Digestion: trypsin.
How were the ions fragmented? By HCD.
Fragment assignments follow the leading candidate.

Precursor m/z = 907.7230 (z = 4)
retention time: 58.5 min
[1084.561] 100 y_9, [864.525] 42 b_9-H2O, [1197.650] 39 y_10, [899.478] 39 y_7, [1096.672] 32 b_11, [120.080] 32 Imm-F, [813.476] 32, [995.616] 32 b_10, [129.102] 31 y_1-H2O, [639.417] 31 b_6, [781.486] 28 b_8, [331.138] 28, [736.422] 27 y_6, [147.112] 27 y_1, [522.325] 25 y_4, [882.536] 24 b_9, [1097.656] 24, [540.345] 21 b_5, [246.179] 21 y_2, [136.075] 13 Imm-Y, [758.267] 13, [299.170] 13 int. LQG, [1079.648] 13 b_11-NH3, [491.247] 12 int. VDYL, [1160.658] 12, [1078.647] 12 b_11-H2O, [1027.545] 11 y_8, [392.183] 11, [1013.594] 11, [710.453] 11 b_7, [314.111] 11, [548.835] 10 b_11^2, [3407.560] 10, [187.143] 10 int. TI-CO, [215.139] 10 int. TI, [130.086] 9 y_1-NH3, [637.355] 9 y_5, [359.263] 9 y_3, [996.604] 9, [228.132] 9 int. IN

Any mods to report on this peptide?
Yes, namely oxidation on M13.

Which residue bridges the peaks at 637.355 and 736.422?
The difference is 99.067, which corresponds to valine (V), residue mass 99.068.

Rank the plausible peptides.
1) KLQGLVAATITPM[Oxidation]TENGEINFSVIGQYVDYLVK 99%